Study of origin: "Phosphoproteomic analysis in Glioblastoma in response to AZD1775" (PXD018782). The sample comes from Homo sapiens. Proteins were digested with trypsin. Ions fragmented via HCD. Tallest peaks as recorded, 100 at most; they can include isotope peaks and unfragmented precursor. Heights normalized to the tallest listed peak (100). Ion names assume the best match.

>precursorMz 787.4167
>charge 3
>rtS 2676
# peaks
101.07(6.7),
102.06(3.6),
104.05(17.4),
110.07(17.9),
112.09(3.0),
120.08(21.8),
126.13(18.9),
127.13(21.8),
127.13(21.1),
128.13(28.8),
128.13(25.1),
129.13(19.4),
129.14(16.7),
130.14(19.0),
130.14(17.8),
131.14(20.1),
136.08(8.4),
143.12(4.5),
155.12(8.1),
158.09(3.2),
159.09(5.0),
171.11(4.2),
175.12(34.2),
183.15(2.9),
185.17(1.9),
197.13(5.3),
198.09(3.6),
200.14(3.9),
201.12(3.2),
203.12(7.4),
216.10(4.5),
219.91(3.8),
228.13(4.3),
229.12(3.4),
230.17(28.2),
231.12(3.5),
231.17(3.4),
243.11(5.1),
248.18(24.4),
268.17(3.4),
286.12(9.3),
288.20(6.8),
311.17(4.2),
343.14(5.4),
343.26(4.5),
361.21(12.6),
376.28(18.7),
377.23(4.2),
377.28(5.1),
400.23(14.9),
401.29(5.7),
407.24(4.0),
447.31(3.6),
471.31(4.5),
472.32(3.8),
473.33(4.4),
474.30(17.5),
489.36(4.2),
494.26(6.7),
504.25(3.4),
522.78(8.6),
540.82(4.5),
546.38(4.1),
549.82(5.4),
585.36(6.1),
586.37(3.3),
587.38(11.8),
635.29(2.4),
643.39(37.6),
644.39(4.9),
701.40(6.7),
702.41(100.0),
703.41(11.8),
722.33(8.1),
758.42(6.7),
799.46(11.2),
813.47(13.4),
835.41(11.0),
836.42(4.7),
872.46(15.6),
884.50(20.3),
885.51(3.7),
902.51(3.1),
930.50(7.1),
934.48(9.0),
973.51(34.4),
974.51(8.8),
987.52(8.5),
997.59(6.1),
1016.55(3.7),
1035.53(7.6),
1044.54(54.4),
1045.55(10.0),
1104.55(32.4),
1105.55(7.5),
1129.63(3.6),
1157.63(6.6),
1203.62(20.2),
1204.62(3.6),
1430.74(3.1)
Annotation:
m/z 175.12: y1
m/z 288.20: y2
m/z 401.29: y3
m/z 472.32: y4
m/z 586.37: y5
m/z 643.39: y6
m/z 758.42: y7
m/z 872.46: y8
m/z 973.51: y9
m/z 1104.55: y10
m/z 1203.62: y11
m/z 1430.74: y14
m/z 361.21: b1
m/z 474.30: b2
m/z 587.38: b3
m/z 702.41: b4
m/z 799.46: b5
m/z 930.50: b6
m/z 987.52: b7
m/z 1044.54: b8
m/z 1157.63: b9
m/z 158.09: y1-NH3
m/z 902.51: a6
m/z 1016.55: a8
m/z 1129.63: a9
m/z 143.12: internal GI-CO
m/z 171.11: internal GI
m/z 198.09: internal TN-H2O
m/z 201.12: internal LD-CO
m/z 203.12: internal VM-CO
m/z 216.10: internal TN
m/z 228.13: internal GGI
m/z 229.12: internal LD
m/z 231.12: internal VM
m/z 243.11: internal GNA
m/z 286.12: internal PMG
m/z 343.14: internal PMGG
m/z 104.05: imm(M)
m/z 112.09: imm(R-NH3)
m/z 230.17: intact tag
m/z 126.13: reporter
m/z 127.13: reporter
m/z 127.13: reporter
m/z 128.13: reporter
m/z 128.13: reporter
m/z 129.13: reporter
m/z 129.14: reporter
m/z 130.14: reporter
m/z 130.14: reporter
m/z 131.14: reporter
m/z 231.17: intact tag iso1
m/z 644.39: y6 iso1
m/z 703.41: b4 iso1
m/z 974.51: y9 iso1
m/z 1045.55: b8 iso1
m/z 1105.55: y10 iso1
m/z 1204.62: y11 iso1
Top candidate: [TMT6plex]-MLLDPMGGIVMTNDGNAILR
Confidence: 99%
Next best: n/a
PTMs: a TMT 6/10/11-plex tag on the N-terminus
Elemental formula: C98[13C]4H175N26[15N]O30S3
Theoretical neutral mass: 2359.2265 Da
Order not shown by the fragments: none